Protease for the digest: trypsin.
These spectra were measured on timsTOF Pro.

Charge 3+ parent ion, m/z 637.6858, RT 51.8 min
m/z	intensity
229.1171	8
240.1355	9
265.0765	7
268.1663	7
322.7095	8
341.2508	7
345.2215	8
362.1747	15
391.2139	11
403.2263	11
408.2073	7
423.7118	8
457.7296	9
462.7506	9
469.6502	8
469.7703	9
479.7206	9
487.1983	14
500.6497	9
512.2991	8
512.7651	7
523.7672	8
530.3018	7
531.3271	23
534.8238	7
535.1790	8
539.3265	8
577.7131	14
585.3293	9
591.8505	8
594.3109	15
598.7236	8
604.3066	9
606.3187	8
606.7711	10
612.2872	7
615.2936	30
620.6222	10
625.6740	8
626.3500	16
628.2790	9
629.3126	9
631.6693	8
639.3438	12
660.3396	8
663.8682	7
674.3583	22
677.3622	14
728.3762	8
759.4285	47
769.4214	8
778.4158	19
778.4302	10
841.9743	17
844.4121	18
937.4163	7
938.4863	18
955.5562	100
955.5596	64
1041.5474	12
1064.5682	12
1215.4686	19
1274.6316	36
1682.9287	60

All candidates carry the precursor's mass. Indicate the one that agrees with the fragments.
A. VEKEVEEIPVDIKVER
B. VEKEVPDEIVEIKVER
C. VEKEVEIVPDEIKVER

Chosen: A (VEKEVEEIPVDIKVER).

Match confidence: 0.99
Ion assignments:
403.2263: y_3 +VER
531.3271: y_4 +K
322.7095: y_5^2+ +I
759.4285: y_6 +D
955.5562: y_8 +PV
534.8238: y_9^2+ +I
663.8682: y_11^2+ +EE
1682.9287: y_14 +KEV
841.9743: y_14^2+
229.1171: b_2 +VE
585.3293: b_5 +KEV
469.7703: y_8-NH3^2+
769.4214: y_13-NH3^2+
938.4863: b_8-H2O